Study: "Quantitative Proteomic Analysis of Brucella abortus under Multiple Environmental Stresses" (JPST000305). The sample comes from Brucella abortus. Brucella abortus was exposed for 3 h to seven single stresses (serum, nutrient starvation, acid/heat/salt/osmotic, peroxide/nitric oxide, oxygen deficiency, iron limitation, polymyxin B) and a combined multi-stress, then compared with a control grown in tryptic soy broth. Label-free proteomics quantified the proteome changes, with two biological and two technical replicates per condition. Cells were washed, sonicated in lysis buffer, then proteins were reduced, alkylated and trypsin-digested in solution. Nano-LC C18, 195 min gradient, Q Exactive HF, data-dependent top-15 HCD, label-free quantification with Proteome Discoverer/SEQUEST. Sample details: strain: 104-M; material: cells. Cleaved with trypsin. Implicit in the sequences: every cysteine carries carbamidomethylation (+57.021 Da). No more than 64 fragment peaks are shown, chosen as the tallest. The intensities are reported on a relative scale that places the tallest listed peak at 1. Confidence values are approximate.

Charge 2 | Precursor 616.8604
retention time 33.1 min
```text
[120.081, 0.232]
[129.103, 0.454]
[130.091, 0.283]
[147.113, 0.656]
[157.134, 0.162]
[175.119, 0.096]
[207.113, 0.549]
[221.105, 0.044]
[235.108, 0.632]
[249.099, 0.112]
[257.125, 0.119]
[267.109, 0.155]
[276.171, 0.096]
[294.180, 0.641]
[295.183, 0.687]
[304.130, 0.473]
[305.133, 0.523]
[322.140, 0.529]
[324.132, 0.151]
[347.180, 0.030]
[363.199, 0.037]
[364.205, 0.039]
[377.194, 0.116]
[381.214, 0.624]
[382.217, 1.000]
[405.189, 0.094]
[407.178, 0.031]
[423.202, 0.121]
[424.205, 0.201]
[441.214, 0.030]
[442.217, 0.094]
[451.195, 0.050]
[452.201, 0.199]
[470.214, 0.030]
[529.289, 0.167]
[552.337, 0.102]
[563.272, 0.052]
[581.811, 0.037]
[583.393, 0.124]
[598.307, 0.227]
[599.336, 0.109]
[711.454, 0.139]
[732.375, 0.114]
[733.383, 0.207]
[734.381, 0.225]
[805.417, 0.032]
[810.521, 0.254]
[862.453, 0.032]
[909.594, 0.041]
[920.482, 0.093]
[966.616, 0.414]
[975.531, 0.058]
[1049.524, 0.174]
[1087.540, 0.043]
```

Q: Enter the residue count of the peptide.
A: Its length is 11 residues.

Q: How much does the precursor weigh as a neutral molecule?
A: Applying (m/z − 1.00728) × 2 yields 1231.706 Da.

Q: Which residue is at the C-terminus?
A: R, arginine.

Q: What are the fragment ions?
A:
175.119	y1
583.393	y5
711.454	y6
810.521	y7
909.594	y8
966.616	y9
552.337	y10 2+
267.109	b2
324.132	b3
423.202	b4
249.099	b2-H2O
405.189	b4-H2O

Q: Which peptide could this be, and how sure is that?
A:
1. EHGVVQPIVVR (high)

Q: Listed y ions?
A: y1, y5, y6, y7, y8, y9 and y10.

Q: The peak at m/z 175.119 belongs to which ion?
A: m/z 175.119 is due to y1, that is, the last residue (R), charge 1+.

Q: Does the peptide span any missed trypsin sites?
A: It has none.